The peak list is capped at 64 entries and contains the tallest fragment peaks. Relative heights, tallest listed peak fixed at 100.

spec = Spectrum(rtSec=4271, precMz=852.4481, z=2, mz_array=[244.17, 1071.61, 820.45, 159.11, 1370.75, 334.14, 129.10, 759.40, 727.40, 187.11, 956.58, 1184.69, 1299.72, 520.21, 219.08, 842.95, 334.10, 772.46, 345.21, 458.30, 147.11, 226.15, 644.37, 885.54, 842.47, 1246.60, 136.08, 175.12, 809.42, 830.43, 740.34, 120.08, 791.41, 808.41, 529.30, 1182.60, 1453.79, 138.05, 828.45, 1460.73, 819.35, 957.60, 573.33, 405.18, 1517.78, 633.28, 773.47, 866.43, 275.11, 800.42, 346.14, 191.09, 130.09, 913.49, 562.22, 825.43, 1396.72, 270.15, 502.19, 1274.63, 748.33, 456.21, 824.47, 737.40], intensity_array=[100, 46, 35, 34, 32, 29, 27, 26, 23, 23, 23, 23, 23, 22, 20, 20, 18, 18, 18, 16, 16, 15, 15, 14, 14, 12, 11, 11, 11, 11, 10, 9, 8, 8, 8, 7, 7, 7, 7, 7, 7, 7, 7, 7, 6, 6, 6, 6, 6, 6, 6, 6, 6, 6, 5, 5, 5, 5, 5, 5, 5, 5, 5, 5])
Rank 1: SVM[+15.9949]ADIDALKADITPK [0.99]
Modified residues: oxidation on M3
Calculated monoisotopic mass: 1702.8811 Da
Error: +0.3 ppm
Intensity explained: 77%
Backbone bonds with an ion: 14 of 15
Measured neutral mass: 1702.882 Da
Ions assigned:
129.10,y1-H2O
130.09,y1-NH3
147.11,y1
159.11,a2
187.11,b2
191.09,int. M[+15.9949]A-CO
219.08,int. M[+15.9949]A
226.15,y2-H2O
244.17,y2
270.15,b3-CH4SO
334.10,int. M[+15.9949]AD
334.14,b3
345.21,y3
405.18,b4
456.21,b5-CH4SO
458.30,y4
502.19,b5-H2O
520.21,b5
573.33,y5
644.37,y6
727.40,y14-CH4SO(2+)
748.33,b7
759.40,y14(2+)
772.46,y7
800.42,y15-NH3(2+)
819.35,b8
820.45,precursor-CH4SO(2+)
885.54,y8
956.58,y9
1071.61,y10
1182.60,b12-CH4SO
1184.69,y11
1246.60,b12
1299.72,y12
1370.75,y13
1453.79,y14-CH4SO
1460.73,b14
1517.78,y14

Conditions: The sample was taken from Dicentrarchus labrax. Recorded for this sample: material: blood serum. The enzyme used for digestion was trypsin. Data acquired on Orbitrap Exploris 480.